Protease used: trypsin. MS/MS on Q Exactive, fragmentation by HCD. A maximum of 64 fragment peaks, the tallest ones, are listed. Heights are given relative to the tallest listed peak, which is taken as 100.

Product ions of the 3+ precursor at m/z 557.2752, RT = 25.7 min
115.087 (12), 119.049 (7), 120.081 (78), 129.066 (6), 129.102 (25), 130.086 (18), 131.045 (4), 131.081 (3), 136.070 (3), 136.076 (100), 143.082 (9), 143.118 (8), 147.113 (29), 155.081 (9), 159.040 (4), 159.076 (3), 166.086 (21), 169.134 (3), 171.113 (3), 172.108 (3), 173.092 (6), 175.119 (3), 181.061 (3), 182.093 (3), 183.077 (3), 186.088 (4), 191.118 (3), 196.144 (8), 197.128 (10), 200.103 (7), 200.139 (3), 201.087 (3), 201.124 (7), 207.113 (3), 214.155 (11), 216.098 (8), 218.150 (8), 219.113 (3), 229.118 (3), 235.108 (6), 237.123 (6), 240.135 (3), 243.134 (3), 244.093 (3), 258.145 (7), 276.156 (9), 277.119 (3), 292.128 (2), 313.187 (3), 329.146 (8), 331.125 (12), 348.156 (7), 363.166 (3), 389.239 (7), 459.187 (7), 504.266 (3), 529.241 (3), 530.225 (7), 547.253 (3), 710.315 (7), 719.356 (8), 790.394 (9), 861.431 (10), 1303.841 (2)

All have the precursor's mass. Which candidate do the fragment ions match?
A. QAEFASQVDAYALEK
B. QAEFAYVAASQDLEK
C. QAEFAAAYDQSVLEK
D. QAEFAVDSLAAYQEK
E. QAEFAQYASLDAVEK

B, which is QAEFAYVAASQDLEK. b and y ions that find a matching peak: 6 for A, 11 for B, 6 for C, 5 for D and 5 for E.

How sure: 99%
Peaks accounted for: 147.113 y1 +K, 276.156 y2 +E, 389.239 y3 +L, 504.266 y4 +D, 719.356 y6 +SQ, 790.394 y7 +A, 861.431 y8 +A, 200.103 b2 +QA, 329.146 b3 +E, 547.253 b5 +FA, 710.315 b6 +Y, 129.102 y1-H2O, 130.086 y1-NH3, 258.145 y2-H2O, 182.093 b2-H2O, 183.077 b2-NH3, 459.187 b4-NH3, 529.241 b5-H2O, 530.225 b5-NH3, 172.108 a2, 115.087 int. AA-CO, 131.081 int. AS-CO, 143.082 int. AA, 143.118 int. VA-CO, 159.076 int. AS, 171.113 int. VA, 173.092 int. AE-CO, 191.118 int. FA-CO, 201.087 int. AE, 201.124 int. DL-CO, 207.113 int. AY-CO, 216.098 int. SQ, 219.113 int. FA, 229.118 int. DL, 235.108 int. AY, 243.134 int. LE, 244.093 int. QD, 277.119 int. EF, 331.125 int. SQD, 348.156 int. AEF, 120.081 F immonium, 136.076 Y immonium